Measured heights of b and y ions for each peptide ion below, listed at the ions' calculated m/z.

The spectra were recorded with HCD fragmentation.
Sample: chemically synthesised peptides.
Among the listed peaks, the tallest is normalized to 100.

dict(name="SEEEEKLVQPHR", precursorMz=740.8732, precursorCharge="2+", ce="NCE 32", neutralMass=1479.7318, peaks=[(409.231,100.0,"y3"),(749.442,99.0,"y6"),(636.358,80.0,"y5"),(537.289,67.0,"y4"),(877.537,54.0,"y7"),(632.836,43.0,"y10++"),(217.082,37.0,"b2"),(1006.579,33.0,"y8"),(845.389,32.0,"b7"),(175.119,30.0,"y1"),(944.457,26.0,"b8"),(346.124,25.0,"b3"),(475.167,21.0,"b4"),(604.210,19.0,"b5"),(1135.622,18.0,"y9"),(1264.664,17.0,"y10"),(1072.516,15.0,"b9"),(503.793,12.0,"y8++"),(568.315,12.0,"y9++"),(1306.627,10.0,"b11"),(439.272,7.0,"y7++"),(697.357,4.0,"y11++"),(312.178,2.0,"y2")])

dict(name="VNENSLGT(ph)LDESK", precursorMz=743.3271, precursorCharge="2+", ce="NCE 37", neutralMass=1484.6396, peaks=[(214.119,100.0,"b2"),(478.214,91.0,"y4"),(591.298,65.0,"y5"),(234.145,64.0,"y2"),(147.113,39.0,"y1"),(363.187,35.0,"y3"),(343.161,28.0,"b3"),(829.334,24.0,"y7"),(1029.450,22.0,"y9"),(942.418,18.0,"y8")])

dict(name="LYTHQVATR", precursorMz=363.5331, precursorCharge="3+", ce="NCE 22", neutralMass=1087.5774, peaks=[(488.254,100.0,"y8++"),(406.722,87.0,"y7++"),(356.198,42.0,"y6++"),(407.216,37.0,"b7++"),(574.331,29.0,"y5"),(446.272,14.0,"y4"),(347.204,13.0,"y3"),(711.390,6.0,"y6"),(277.155,4.0,"b2"),(175.119,3.0,"y1"),(276.167,3.0,"y2"),(322.164,1.0,"b5++")])

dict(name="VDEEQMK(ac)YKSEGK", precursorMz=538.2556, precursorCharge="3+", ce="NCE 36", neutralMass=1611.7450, peaks=[(711.367,100.0,"y6"),(204.134,81.0,"y2"),(1012.513,78.0,"y8"),(420.209,77.0,"y4"),(881.473,68.0,"y7"),(215.103,64.0,"b2"),(548.304,57.0,"y5"),(757.346,47.0,"y12++"),(147.113,28.0,"y1"),(635.311,24.0,"y10++"),(506.760,19.0,"y8++"),(1140.572,19.0,"y9"),(570.790,18.0,"y9++"),(441.240,16.0,"y7++"),(699.832,14.0,"y11++"),(333.177,12.0,"y3"),(1269.614,5.0,"y10"),(344.145,3.0,"b3")])

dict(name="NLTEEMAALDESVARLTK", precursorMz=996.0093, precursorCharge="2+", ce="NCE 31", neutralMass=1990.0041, peaks=[(1202.674,100.0,"y11"),(1018.553,98.0,"y9"),(1273.711,96.0,"y12"),(228.134,95.0,"b2"),(1131.637,88.0,"y10"),(903.526,71.0,"y8"),(587.267,59.0,"b5"),(882.446,44.0,"y16++"),(1404.752,37.0,"y13"),(329.182,33.0,"b3"),(588.383,29.0,"y5"),(789.345,28.0,"b7"),(718.308,26.0,"b6"),(774.483,25.0,"y7"),(860.382,25.0,"b8"),(147.113,14.0,"y1"),(1533.794,14.0,"y14"),(517.346,13.0,"y4"),(687.451,13.0,"y6"),(767.401,12.0,"y14++"),(248.160,11.0,"y2"),(458.225,10.0,"b4"),(831.922,10.0,"y15++")])

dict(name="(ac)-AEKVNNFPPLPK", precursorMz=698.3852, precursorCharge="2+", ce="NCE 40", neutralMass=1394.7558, peaks=[(698.424,100.0,"y6"),(244.166,15.0,"y2"),(551.355,11.0,"y5"),(147.113,5.0,"y1"),(470.261,3.0,"b4"),(454.302,2.0,"y4"),(371.193,1.0,"b3"),(584.304,1.0,"b5")])

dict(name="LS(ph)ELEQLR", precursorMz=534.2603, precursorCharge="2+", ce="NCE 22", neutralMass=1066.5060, peaks=[(545.304,100.0,"y4"),(658.388,72.0,"y5"),(787.431,59.0,"y6"),(416.262,49.0,"y3"),(954.429,48.0,"y7"),(281.090,42.0,"b2"),(175.119,34.0,"y1"),(288.203,27.0,"y2"),(523.216,16.0,"b4"),(410.132,9.0,"b3"),(329.698,7.0,"y5++"),(652.259,4.0,"b5")])

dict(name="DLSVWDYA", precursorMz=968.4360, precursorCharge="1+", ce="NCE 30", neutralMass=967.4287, peaks=[(316.150,100.0,"b3"),(229.118,81.1,"b2"),(253.118,75.7,"y2"),(601.298,29.7,"b5"),(415.219,27.0,"b4"),(716.325,21.6,"b6"),(554.225,16.2,"y4")])

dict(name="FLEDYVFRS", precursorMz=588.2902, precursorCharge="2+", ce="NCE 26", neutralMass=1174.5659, peaks=[(915.421,100.0,"y7"),(261.160,51.0,"b2"),(786.378,34.0,"y6"),(409.219,18.0,"y3"),(671.351,18.0,"y5"),(508.288,17.0,"y4"),(1028.505,10.0,"y8"),(390.202,9.0,"b3"),(505.229,7.0,"b4"),(262.151,6.0,"y2"),(514.756,6.0,"y8++"),(535.769,5.0,"b8++"),(668.293,3.0,"b5"),(106.050,2.0,"y1"),(458.214,2.0,"y7++"),(767.361,2.0,"b6")])

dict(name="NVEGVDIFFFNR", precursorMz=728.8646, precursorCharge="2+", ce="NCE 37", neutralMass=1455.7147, peaks=[(843.451,100.0,"y6"),(958.478,82.0,"y7"),(1243.611,79.0,"y10"),(214.119,74.0,"b2"),(730.367,73.0,"y5"),(1114.568,72.0,"y9"),(583.299,41.0,"y4"),(175.119,38.0,"y1"),(436.230,27.0,"y3"),(343.161,24.0,"b3"),(289.162,16.0,"y2"),(400.183,15.0,"b4"),(1057.547,15.0,"y8"),(499.251,2.0,"b5"),(614.278,2.0,"b6")])

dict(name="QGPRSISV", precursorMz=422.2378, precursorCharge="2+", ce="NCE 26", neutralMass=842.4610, peaks=[(205.118,100.0,"y2"),(118.086,64.0,"y1"),(639.357,49.0,"b6"),(363.698,41.0,"b7++"),(658.388,38.0,"y6"),(726.389,33.0,"b7"),(715.410,20.0,"y7"),(526.273,9.0,"b5"),(186.087,7.0,"b2"),(320.182,4.0,"b6++")])